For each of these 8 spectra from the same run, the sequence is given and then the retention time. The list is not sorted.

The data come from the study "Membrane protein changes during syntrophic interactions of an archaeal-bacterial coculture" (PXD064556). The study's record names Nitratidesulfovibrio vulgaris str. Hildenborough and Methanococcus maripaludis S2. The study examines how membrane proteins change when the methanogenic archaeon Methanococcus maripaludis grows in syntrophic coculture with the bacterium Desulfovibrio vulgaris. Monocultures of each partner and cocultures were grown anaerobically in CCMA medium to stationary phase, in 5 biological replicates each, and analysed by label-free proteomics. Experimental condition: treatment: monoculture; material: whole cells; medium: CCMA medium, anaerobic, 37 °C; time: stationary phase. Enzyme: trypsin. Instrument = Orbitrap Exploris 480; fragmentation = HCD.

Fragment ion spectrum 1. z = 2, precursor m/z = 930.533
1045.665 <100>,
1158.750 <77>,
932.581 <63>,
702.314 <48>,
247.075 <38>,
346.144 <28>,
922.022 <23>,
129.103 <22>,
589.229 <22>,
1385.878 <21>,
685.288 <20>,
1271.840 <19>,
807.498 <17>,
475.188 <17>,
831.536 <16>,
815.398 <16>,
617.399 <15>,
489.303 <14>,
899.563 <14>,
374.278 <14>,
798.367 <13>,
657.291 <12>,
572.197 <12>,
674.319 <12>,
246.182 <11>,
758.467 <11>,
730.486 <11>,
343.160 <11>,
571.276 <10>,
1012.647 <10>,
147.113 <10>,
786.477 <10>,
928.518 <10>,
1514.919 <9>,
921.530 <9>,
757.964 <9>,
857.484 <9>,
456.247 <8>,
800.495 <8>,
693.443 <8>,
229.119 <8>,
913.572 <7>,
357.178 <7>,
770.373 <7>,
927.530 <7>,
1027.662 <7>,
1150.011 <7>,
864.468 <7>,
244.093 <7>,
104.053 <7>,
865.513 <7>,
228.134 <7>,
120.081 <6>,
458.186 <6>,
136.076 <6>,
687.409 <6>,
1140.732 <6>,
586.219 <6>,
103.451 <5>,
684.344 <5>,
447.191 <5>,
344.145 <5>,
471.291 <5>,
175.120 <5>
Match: MDVENLIITTLKDKVK
Estimated confidence: 0.99
Fragment ions:
- 1045.665: y9
- 1158.750: y10
- 932.581: y8
- 702.314: b6
- 247.075: b2
- 346.144: b3
- 922.022: precursor-NH3^2+
- 129.103: y1-H2O
- 589.229: b5
- 1385.878: y12
- 685.288: b6-NH3
- 1271.840: y11
- 807.498: y14^2+
- 475.188: b4
- 831.536: y7
- 815.398: b7
- 617.399: y5
- 489.303: y4
- 374.278: y3
- 798.367: b7-NH3
- 674.319: a6
- 246.182: y2
- 758.467: y13^2+ M+1
- 730.486: y6
- 343.160: internal VEN
- 147.113: y1
- 1514.919: y13
- 921.530: precursor-H2O^2+
- 757.964: y13^2+
- 857.484: b15^2+
- 456.247: internal VENL
- 693.443: y12^2+
- 229.119: internal VE
- 357.178: internal ENL
- 1027.662: y9-H2O
- 244.093: internal EN
- 104.053: Imm-M
- 228.134: internal NL
- 1140.732: y10-H2O
- 447.191: a4
- 344.145: internal DVE
- 471.291: y4-H2O
Elution time: 41.5 minutes

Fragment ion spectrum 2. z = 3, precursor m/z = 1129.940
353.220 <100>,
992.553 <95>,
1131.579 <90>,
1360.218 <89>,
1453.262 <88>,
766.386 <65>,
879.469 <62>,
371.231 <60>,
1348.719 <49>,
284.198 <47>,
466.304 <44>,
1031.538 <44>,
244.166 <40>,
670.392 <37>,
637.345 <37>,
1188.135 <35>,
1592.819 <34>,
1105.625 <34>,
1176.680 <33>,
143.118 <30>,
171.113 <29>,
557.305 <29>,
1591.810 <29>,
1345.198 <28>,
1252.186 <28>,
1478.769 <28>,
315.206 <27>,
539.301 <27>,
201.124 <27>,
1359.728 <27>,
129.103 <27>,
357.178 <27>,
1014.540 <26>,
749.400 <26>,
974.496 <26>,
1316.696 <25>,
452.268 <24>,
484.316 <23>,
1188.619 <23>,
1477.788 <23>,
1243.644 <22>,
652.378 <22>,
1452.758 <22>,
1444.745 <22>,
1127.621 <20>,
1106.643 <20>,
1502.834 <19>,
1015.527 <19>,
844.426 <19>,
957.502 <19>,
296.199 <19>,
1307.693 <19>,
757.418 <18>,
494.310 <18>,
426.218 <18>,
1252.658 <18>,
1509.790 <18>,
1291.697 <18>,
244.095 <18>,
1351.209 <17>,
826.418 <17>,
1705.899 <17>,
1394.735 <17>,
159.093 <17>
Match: GLLSLWSEQISLLNELNEGDAILIENAHAPK
Estimated confidence: 0.99
Fragment ions:
- 353.220: b4-H2O
- 992.553: y9
- 766.386: y7
- 879.469: y8
- 371.231: b4
- 1348.719: y13
- 284.198: b3
- 466.304: b5-H2O
- 244.166: y2
- 670.392: b6
- 637.345: y6
- 1592.819: y15 M+1
- 1105.625: y10
- 1176.680: y11
- 143.118: a2
- 171.113: b2
- 1591.810: y15
- 315.206: y3
- 201.124: internal LS
- 1359.728: y25^2+
- 129.103: y1-H2O
- 357.178: internal LNE
- 1014.540: b9
- 974.496: y18^2+
- 452.268: y4
- 484.316: b5
- 1477.788: y14
- 652.378: b6-H2O
- 1452.758: y26^2+
- 1127.621: b10
- 844.426: y16-NH3^2+
- 1307.693: y24-NH3^2+
- 757.418: b7
- 1291.697: y12
- 244.095: internal NE
- 1351.209: y25-NH3^2+
- 159.093: Imm-W
Elution time: 55.9 minutes

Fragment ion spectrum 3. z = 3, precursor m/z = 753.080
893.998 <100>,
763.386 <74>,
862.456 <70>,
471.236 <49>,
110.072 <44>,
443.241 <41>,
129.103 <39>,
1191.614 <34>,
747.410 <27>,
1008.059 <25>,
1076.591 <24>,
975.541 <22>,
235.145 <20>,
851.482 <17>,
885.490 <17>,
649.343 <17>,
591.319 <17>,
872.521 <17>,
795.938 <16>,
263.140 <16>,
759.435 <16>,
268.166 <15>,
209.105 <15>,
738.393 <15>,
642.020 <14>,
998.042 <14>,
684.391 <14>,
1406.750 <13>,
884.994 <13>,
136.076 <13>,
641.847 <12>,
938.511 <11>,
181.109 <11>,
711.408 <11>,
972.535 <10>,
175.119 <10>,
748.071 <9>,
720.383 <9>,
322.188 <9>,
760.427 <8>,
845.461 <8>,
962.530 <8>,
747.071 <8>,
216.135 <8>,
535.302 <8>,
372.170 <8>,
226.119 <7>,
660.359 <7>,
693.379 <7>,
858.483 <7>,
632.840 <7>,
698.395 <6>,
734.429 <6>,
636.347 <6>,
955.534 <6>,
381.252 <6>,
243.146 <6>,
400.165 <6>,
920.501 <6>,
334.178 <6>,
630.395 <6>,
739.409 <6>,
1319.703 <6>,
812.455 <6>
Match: VYAHPVALSKDTLVNNNVFR
Estimated confidence: 0.99
Fragment ions:
- 893.998: y16^2+
- 763.386: y6
- 862.456: y7
- 471.236: b4
- 110.072: Imm-H
- 443.241: a4
- 1191.614: y10
- 747.410: precursor-NH3^3+
- 1076.591: y9
- 975.541: y8
- 235.145: a2
- 851.482: b8
- 885.490: y16-NH3^2+
- 649.343: y5
- 591.319: b11^2+
- 795.938: y14^2+
- 263.140: b2
- 268.166: internal PVA
- 209.105: internal AH
- 738.393: b7
- 642.020: y17^3+
- 998.042: y18^2+
- 1406.750: y12
- 884.994: y16-H2O^2+
- 136.076: Imm-Y
- 641.847: b12^2+
- 938.511: b9
- 181.109: internal AH-CO
- 175.119: y1
- 720.383: b7-H2O
- 322.188: y2
- 760.427: y13^2+
- 845.461: y15^2+
- 962.530: y17^2+
- 747.071: precursor-H2O^3+
- 216.135: internal SK
- 535.302: y4
- 372.170: internal YAH
- 660.359: y11^2+
- 632.840: b12-H2O^2+
- 698.395: b13^2+
- 381.252: internal PVAL
- 920.501: b9-H2O
- 334.178: b3
- 739.409: b14-NH3^2+
- 1319.703: y11
Elution time: 26.3 minutes

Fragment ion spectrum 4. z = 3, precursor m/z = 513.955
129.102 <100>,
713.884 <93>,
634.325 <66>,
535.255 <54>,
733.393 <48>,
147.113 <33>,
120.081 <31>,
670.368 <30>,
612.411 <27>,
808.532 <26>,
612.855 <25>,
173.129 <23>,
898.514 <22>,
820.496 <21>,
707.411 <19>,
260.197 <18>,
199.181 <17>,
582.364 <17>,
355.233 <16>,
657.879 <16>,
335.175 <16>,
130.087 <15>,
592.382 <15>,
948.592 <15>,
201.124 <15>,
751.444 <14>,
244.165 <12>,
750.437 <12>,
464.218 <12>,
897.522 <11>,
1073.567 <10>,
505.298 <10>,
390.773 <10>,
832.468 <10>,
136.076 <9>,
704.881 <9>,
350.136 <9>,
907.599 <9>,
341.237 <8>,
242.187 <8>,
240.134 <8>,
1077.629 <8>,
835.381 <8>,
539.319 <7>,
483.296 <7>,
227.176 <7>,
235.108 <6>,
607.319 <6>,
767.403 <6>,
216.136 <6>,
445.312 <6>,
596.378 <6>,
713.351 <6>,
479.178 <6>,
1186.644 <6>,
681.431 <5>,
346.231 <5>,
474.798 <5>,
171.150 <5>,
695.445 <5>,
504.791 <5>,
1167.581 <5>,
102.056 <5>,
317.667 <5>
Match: ISDFEKLDFGKLK
Estimated confidence: 0.99
Fragment ions:
- 129.102: y1-H2O
- 713.884: y12^2+
- 147.113: y1
- 120.081: Imm-F
- 670.368: y11^2+
- 612.855: y10^2+
- 173.129: a2
- 820.496: y7
- 707.411: y6
- 260.197: y2
- 130.087: y1-NH3
- 592.382: y5
- 948.592: y8
- 201.124: b2
- 704.881: y12-H2O^2+
- 350.136: internal SDF
- 242.187: y2-H2O
- 1077.629: y9
- 539.319: y9^2+
- 445.312: y4
- 479.178: internal SDFE
- 474.798: y8^2+
- 102.056: Imm-E
Further peaks fit a co-eluting peptide: IIKISGPVVVAEGMK/3 at m/z 514.31, with b2 227.176, y3 335.175, y4 464.218, y5 535.255, b6 612.411, y6 634.325, y7 733.393, b8 808.532, b9 907.599, y11 1073.567, y12 1186.644
Elution time: 27.4 minutes

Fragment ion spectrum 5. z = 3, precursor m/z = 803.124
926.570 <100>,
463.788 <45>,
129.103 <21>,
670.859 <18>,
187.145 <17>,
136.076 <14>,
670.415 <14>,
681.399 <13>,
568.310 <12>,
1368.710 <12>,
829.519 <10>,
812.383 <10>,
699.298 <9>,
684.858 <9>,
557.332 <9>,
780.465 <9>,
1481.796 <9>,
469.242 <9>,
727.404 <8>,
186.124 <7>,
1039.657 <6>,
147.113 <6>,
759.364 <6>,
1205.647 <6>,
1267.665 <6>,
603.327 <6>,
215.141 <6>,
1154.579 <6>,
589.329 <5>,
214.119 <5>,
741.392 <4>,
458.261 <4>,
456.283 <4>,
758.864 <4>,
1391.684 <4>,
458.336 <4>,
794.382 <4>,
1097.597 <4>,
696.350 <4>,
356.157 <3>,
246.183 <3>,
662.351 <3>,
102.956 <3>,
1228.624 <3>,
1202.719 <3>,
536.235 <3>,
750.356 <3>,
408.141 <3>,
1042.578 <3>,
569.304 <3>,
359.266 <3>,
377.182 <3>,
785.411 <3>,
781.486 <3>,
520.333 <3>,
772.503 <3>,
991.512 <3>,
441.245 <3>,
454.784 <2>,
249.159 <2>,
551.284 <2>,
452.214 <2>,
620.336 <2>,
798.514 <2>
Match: TLKDVIKDEYYIPGSNIVIVK
Estimated confidence: 0.99
Fragment ions:
- 926.570: y9
- 463.788: y9^2+
- 129.103: y1-H2O
- 187.145: a2
- 136.076: Imm-Y
- 670.415: b6
- 568.310: internal PGSNIV
- 1368.710: b11
- 829.519: y8
- 684.858: b11^2+
- 557.332: b5
- 1481.796: b12
- 469.242: internal PGSNI
- 1039.657: y10
- 147.113: y1
- 1205.647: b10
- 603.327: b10^2+
- 215.141: b2
- 458.261: b4
- 456.283: internal LKDV
- 458.336: y4
- 356.157: internal PGSN
- 246.183: y2
- 1202.719: y11
- 536.235: internal KDEY
- 408.141: internal DEY
- 1042.578: b9
- 359.266: y3
- 781.486: b7-NH3
- 520.333: y10^2+
- 772.503: y7
- 454.784: y9-H2O^2+
- 798.514: b7
Elution time: 32.9 minutes

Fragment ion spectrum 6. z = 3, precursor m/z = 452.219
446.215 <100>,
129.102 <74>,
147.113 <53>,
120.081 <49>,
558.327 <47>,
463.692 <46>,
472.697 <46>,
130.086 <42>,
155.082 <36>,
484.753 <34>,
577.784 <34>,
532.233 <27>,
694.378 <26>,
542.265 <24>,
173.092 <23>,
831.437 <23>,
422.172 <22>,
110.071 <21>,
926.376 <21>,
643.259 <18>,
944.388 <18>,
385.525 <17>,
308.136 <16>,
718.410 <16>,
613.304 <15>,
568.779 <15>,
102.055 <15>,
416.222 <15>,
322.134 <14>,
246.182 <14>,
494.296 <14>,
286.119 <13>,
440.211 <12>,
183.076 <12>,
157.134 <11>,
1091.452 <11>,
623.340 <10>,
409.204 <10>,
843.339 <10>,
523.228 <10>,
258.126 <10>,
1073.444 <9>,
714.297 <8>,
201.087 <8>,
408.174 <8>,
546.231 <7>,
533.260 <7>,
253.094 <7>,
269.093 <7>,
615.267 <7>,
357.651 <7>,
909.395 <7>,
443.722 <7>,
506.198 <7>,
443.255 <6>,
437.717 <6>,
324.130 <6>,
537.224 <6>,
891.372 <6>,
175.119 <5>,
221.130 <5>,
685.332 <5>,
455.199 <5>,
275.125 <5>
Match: EAADHHAETFVK
Estimated confidence: 0.99
Fragment ions:
- 446.215: precursor-H2O^3+
- 129.102: y1-H2O
- 147.113: y1
- 120.081: Imm-F
- 472.697: b9-H2O^2+
- 130.086: y1-NH3
- 484.753: y8^2+
- 577.784: y10^2+
- 694.378: y6
- 542.265: y9^2+
- 173.092: a2
- 831.437: y7
- 422.172: b8-H2O^2+
- 110.071: Imm-H
- 643.259: b6-H2O
- 944.388: b9-H2O
- 385.525: y10^3+
- 613.304: y11^2+
- 568.779: y10-H2O^2+
- 102.055: a1
- 416.222: y7^2+
- 322.134: b6-H2O^2+
- 246.182: y2
- 494.296: y4
- 183.076: b2-H2O
- 1091.452: b10-H2O
- 623.340: y5
- 409.204: y11^3+
- 843.339: b8-H2O
- 714.297: b7-H2O
- 201.087: b2
- 546.231: b10-H2O^2+
- 533.260: y9-H2O^2+
- 253.094: internal DH
- 357.651: b7-H2O^2+
- 506.198: b5-H2O
- 324.130: internal ADH
- 275.125: internal HH
Elution time: 9.4 minutes

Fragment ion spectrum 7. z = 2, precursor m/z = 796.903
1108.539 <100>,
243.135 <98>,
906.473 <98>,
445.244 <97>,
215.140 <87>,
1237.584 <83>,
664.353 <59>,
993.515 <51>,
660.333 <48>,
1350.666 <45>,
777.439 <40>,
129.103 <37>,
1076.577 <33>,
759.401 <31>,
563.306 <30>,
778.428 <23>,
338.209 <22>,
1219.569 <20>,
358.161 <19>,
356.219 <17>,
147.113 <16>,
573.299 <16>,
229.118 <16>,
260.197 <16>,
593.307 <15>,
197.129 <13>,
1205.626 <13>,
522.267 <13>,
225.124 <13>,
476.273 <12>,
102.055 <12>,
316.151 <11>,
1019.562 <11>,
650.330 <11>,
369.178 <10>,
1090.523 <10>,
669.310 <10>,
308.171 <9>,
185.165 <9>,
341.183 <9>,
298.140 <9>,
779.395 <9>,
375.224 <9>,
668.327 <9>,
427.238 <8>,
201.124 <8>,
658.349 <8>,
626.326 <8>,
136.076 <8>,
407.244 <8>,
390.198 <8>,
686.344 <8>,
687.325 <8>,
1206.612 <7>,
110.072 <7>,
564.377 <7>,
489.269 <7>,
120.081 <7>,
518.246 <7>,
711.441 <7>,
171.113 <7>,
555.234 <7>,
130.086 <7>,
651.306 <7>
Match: ELLEDSEITSTDIK
Estimated confidence: 0.99
Fragment ions:
- 1108.539: y10
- 243.135: b2
- 906.473: y8
- 215.140: a2
- 1237.584: y11
- 664.353: y6
- 993.515: y9
- 1350.666: y12
- 777.439: y7
- 129.103: y1-H2O
- 563.306: y5
- 338.209: b3-H2O
- 1219.569: y11-H2O
- 358.161: internal LED
- 356.219: b3
- 147.113: y1
- 260.197: y2
- 225.124: b2-H2O
- 476.273: y4
- 102.055: a1
- 1090.523: y10-H2O
- 669.310: b6-H2O
- 375.224: y3
- 687.325: b6
- 130.086: y1-NH3
Further peaks fit a co-eluting peptide: LDSAEGIFVSGAPGSGK/2 at m/z 796.41, with b2 229.118, b3 316.151, y5 445.244, y7 573.299, y8 660.333, y9 759.401, y12 1076.577, y13 1205.626
Elution time: 27.3 minutes

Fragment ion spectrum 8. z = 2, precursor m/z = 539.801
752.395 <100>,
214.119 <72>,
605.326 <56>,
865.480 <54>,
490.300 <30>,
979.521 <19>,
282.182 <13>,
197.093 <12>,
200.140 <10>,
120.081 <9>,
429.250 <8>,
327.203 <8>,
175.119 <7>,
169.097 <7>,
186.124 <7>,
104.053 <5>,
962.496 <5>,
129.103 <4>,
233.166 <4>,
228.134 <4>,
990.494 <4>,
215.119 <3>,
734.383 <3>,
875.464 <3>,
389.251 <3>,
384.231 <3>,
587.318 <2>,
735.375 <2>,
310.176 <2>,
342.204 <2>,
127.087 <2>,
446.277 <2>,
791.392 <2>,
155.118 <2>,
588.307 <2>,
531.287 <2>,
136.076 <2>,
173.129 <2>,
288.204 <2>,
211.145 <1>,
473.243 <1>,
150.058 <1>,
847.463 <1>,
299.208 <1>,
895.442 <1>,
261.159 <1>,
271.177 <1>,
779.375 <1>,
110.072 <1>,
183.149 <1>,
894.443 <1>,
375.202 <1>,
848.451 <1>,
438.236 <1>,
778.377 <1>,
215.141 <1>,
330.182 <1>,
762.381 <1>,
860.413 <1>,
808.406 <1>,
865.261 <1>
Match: VNIFDTTLR
Estimated confidence: 0.99
Fragment ions:
- 752.395: y6
- 214.119: b2
- 605.326: y5
- 865.480: y7
- 490.300: y4
- 979.521: y8
- 197.093: b2-NH3
- 200.140: internal NI-CO
- 120.081: Imm-F
- 327.203: b3
- 175.119: y1
- 186.124: a2
- 962.496: y8-NH3
- 233.166: internal IF-CO
- 228.134: internal NI
- 734.383: y6-H2O
- 389.251: y3
- 587.318: y5-H2O
- 735.375: y6-NH3
- 310.176: b3-NH3
- 791.392: b7
- 531.287: precursor-NH3^2+
- 288.204: y2
- 847.463: y7-H2O
- 299.208: a3
- 261.159: internal IF
- 271.177: y2-NH3
- 375.202: internal NIF
- 848.451: y7-NH3
- 215.141: internal TL
Elution time: 31.3 minutes